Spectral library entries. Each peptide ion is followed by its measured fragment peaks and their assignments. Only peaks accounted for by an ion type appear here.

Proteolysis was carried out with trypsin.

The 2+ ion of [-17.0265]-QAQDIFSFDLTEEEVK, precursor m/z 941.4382
101.0701 -- 84 (imm Q); 120.0805 -- 284 (imm F); 147.1126 -- 154 (y1); 311.1380 -- 359 (b3); 426.1625 -- 999 (b4); 511.2528 -- 225 (a5); 539.2459 -- 195 (b5); 633.3057 -- 90 (y5); 734.3569 -- 178 (y6); 847.4352 -- 156 (y7);
962.4651 -- 216 (y8); 1109.5372 -- 172 (y9); 1196.5710 -- 462 (y10); 1343.6371 -- 589 (y11)
ID confidence: 0.99

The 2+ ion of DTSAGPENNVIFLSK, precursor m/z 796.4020
120.0809 -- 166 (imm F); 189.0875 -- 282 (a2); 234.1450 -- 631 (y2); 286.1036 -- 633 (b3-18); 347.2289 -- 295 (y3); 357.1421 -- 196 (b4-18); 494.2962 -- 690 (y4); 554.2596 -- 161 (int(PENNV)); 607.3824 -- 373 (y5); 667.3417 -- 155 (int(PENNVI));
820.4944 -- 184 (y7); 934.5381 -- 340 (y8); 1063.5804 -- 210 (y9); 1160.6312 -- 775 (y10); 1200.6307 -- 143 (y11-17); 1217.6486 -- 999 (y11); 1288.6840 -- 198 (y12)
ID confidence: 0.99